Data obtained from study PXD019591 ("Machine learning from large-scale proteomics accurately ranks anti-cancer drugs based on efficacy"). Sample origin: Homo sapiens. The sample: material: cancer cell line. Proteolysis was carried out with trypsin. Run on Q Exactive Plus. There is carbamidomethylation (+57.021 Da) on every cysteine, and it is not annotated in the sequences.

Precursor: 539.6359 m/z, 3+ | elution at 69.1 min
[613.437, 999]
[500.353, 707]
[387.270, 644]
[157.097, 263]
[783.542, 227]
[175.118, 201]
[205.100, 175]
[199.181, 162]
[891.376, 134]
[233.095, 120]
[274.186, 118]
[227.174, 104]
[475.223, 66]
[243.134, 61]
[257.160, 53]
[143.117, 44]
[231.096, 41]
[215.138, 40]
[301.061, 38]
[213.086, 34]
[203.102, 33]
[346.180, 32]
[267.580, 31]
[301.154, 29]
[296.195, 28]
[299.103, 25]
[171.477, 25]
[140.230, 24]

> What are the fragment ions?
175.118: y(1) +R
274.186: y(2) +V
387.270: y(3) +L
500.353: y(4) +L
613.437: y(5) +L
783.542: y(7) +GI
233.095: b(2) +TM
346.180: b(3) +L
475.223: b(4) +E
891.376: b(8)
257.160: y(2)-17
205.100: a(2)
199.181: IL-28 internal
203.102: ET-28 internal
213.086: ET-18 internal
215.138: LE-28 internal
227.174: IL internal
231.096: ET internal
243.134: LE internal

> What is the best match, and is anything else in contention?
#1 TMLETEEGILLLVR: almost certain

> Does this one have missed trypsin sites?
None.

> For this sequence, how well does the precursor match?
The computed m/z is 539.6358; the error is therefore +0.2 ppm.

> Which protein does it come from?
Protein diaphanous homolog 1 (DIAPH1, O60610), residues 233 to 246.